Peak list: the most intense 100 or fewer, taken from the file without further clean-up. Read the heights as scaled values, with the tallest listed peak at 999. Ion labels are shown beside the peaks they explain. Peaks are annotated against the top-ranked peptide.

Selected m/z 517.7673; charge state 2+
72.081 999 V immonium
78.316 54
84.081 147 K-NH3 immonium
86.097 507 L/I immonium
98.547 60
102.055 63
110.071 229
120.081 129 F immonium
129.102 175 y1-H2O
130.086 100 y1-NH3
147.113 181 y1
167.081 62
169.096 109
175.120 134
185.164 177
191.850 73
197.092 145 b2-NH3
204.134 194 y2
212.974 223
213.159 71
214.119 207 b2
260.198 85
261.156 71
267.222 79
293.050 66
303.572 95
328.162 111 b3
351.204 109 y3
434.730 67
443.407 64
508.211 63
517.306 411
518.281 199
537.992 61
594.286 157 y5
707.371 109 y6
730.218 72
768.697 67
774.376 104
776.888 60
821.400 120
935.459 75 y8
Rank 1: VNNLDQFGK
Conf.: 99%
Precursor error: +0.8 ppm
Matched intensity: 53%
From protein: Gastrokine-1 (GKN1, Q6SJV6)
Protein's organism: Bos taurus
Measured neutral mass: 1033.520 Da

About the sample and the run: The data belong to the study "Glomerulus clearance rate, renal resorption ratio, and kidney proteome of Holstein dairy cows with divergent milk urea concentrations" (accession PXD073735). The sample was obtained from Bos taurus. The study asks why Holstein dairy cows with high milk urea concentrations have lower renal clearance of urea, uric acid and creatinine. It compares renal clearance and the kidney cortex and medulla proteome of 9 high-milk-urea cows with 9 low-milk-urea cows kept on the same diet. Sample conditions: strain: German Holstein; material: kidney cortex and medulla; medium: total mixed ration, 15% crude protein. Peptides were produced with trypsin as the protease. Spectra were acquired on Q Exactive HF.